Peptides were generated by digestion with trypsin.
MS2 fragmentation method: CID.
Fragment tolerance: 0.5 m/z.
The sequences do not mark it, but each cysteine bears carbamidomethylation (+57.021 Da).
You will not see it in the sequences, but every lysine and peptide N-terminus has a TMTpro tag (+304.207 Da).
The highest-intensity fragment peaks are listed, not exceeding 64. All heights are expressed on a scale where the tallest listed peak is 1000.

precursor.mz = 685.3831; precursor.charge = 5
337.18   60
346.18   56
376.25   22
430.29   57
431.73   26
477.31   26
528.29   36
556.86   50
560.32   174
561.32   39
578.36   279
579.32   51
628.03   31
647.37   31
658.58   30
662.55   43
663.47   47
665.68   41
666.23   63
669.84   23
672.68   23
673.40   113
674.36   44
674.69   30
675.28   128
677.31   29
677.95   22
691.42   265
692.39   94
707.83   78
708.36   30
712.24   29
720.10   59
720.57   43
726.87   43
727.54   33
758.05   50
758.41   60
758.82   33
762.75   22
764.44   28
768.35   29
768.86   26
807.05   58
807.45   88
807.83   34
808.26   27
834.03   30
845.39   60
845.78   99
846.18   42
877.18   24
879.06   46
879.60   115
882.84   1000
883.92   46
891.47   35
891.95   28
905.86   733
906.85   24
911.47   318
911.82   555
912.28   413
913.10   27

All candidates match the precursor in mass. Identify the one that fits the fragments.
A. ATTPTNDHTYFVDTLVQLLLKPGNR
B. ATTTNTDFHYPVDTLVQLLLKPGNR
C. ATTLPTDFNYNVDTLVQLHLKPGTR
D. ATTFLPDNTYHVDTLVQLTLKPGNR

C

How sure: very strong
Interpreted peaks: 376.25 b(1); 430.29 y(4); 477.31 b(2); 560.32 b(3)-H2O; 561.32 b(3)-H2O isotope; 578.36 b(3); 579.32 b(3) isotope; 673.40 b(4)-H2O; 674.36 b(4)-H2O isotope; 691.42 b(4); 692.39 b(4) isotope; 807.45 y(18)³⁺; 845.78 y(19)³⁺; 911.82 y(21)³⁺